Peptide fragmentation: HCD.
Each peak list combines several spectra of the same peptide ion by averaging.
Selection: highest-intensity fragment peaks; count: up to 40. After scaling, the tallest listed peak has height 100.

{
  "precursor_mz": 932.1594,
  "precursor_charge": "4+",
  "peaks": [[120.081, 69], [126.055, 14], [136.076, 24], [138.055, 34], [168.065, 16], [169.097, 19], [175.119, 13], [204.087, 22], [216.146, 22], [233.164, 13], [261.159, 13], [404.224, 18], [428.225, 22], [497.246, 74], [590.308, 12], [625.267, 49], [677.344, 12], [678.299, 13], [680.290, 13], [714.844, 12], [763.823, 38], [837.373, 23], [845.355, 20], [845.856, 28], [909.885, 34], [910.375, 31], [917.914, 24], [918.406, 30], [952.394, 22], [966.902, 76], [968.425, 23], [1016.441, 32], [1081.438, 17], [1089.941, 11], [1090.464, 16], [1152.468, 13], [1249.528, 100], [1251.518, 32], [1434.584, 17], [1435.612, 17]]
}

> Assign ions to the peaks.
175.119 y1, 404.224 y4, 590.308 y5, 677.344 y6, 837.373 y7, 952.394 y8, 1081.438 y9, 1152.468 y10, 1249.528 y11, 625.267 y11++, 1434.584 y13, 216.146 b1, 428.225 b3, 763.823 b12++, 845.355 b13++, 909.885 b14++, 966.902 b15++, 1016.441 b16++, 680.290 y12-H2O++, 497.246 b4-H3PO4, 714.844 b12-H3PO4++, 917.914 b15-H3PO4++, 169.097 int PA, 233.164 int FI-CO, 261.159 int FI, 120.081 Imm-F, 136.076 Imm-Y, 845.856 b13++ M+1, 910.375 b14++ M+1, 918.406 b15-H3PO4++ M+1, 1435.612 y13 M+1

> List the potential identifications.
(+144.10)-APDS(+79.97)PPSRFTMDYENVFIGQPAEDC(+57.02)SWSAAR
Conf.: very likely
Lower-ranked matches: n/a

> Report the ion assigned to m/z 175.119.
It is y1 at m/z 175.119: the last residue (R), charge 1+.